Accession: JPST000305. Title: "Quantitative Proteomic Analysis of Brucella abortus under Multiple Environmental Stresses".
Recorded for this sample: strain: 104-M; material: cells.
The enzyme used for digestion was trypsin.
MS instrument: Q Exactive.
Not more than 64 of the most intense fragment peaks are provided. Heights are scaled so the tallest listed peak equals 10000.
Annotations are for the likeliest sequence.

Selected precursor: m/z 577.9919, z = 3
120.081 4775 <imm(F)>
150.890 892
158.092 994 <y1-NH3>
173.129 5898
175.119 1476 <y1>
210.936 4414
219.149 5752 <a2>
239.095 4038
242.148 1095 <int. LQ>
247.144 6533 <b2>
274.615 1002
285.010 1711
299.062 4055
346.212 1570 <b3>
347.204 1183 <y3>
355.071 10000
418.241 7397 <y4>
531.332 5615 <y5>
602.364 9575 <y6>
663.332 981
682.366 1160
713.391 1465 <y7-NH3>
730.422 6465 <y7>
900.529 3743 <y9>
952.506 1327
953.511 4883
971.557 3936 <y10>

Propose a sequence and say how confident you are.
VFVMGAGVAGLQAIATAR
Match confidence: confident, 99%

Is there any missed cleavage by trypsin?
No site was missed.